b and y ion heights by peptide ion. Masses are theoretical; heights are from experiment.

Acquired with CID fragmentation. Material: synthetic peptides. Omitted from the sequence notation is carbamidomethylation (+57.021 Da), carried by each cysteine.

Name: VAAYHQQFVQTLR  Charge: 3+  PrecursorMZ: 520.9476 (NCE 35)
171.113 6 b2
242.150 1 b3
308.692 2 y5++
389.251 5 y3
399.698 3 b7++
473.233 10 b8++
578.815 6 y9++
586.796 2 b10++
616.378 8 y5
637.320 1 b11++
660.346 10 y10++
695.865 100 y11++
731.383 56 y12++
763.446 3 y6
798.389 2 b7
945.458 4 b8

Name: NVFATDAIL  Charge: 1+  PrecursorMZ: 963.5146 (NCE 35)
432.224 1 b4
532.298 1 y5
603.335 2 y6
648.299 3 b6
719.336 18 b7
750.403 4 y7
832.420 100 b8

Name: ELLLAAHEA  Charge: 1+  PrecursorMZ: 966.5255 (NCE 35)
356.156 15 y3
427.194 11 y4
498.231 13 y5
540.339 2 b5
611.315 20 y6
724.399 8 y7
748.435 55 b7
837.483 4 y8
877.478 100 b8

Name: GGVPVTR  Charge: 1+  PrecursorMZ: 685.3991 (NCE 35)
214.119 3 b3
276.167 11 y2
311.171 21 b4
410.240 29 b5
472.288 100 y4
511.287 24 b6
571.356 13 y5
628.378 5 y6